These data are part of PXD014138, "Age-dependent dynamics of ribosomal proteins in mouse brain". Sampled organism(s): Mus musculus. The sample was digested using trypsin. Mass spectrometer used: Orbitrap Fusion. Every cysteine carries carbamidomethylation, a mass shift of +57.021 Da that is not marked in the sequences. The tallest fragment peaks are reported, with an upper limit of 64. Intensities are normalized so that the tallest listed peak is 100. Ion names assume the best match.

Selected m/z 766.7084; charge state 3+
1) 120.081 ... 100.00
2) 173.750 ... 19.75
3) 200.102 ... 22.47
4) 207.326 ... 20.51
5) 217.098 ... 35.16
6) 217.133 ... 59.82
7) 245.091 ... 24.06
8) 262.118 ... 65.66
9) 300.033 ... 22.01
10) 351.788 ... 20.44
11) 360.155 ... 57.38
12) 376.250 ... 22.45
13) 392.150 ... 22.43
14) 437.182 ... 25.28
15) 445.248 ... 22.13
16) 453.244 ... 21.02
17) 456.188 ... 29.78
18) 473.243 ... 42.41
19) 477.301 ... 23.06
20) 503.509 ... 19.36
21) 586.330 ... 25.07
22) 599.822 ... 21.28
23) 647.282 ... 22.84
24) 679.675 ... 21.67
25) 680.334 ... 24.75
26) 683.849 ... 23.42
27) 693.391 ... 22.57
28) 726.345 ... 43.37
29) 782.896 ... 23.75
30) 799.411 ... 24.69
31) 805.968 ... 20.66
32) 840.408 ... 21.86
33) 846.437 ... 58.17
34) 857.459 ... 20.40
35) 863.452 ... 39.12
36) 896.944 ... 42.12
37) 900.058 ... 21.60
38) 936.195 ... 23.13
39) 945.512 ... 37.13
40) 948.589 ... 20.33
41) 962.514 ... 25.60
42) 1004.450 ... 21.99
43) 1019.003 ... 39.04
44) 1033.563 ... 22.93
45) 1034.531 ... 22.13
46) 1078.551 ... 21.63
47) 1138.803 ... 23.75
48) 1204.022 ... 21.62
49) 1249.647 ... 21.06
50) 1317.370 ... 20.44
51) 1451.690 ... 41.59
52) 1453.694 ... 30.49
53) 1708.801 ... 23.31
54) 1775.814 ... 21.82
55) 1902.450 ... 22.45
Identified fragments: y3 +TKK = 376.250 | y4 +T = 477.301 | y7 +QEE = 863.452 | y8 +V = 962.514 | y9 +A = 1033.563 | y11 +SE = 1249.647 | y13 +SD = 1451.690 | y13^2 = 726.345 | y14^2 +I = 782.896 | y16^2 +DL = 896.944 | y18^2 +PF = 1019.003 | y18^3 = 679.675 | b2 +FN = 262.118 | y8-NH3^2 = 473.243 | b2-NH3 = 245.091 | PFD internal = 360.155 | imm. F = 120.081
Assignment: FNPFDLISDSEAVQEETTKK
Est. probability: 99%
Chemical formula: C101H156N24O37
Theoretical neutral mass: 2297.1063 Da
Precursor mass error: -1.3 ppm
Intensity explained: 41%
Cleavages seen: 10 of 19
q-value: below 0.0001
From protein: Protein piccolo (Pclo, Q9QYX7)
Residues: 170-189